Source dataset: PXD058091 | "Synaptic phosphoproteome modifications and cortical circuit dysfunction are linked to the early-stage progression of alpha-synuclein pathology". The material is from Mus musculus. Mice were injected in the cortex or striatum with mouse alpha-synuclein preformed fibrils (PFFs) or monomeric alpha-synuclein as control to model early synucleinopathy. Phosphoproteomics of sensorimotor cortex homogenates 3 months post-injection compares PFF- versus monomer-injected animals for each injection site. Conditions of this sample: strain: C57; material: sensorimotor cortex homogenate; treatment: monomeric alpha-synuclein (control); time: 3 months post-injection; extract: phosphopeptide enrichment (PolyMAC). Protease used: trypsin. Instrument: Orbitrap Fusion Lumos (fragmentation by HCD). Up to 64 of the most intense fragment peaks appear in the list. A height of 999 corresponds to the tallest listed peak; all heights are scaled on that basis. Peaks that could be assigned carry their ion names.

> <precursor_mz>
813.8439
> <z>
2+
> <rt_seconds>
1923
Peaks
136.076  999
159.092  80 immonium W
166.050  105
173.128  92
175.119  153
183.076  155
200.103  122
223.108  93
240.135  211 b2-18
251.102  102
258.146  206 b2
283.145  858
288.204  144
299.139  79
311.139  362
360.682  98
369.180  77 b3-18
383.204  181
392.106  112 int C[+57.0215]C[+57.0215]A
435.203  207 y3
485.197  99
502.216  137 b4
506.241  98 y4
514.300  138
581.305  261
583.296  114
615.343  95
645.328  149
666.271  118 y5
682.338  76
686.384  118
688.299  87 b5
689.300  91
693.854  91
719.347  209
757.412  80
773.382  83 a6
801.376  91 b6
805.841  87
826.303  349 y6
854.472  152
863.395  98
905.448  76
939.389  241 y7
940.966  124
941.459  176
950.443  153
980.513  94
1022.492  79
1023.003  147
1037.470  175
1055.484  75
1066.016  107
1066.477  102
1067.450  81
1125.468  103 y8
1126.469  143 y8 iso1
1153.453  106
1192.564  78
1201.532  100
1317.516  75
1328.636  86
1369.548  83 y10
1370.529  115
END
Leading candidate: KEEDWIC[+57.0215]C[+57.0215]AC[+57.0215]QK
Match confidence: 0.99
Calculated mass: 1625.6636 Da
Precursor error: +5.9 ppm
Explained intensity: 25%
From protein: Myelin-associated oligodendrocyte basic protein (Mobp, Q9D2P8)
Organism: Mus musculus
Observed mass: 1625.673 Da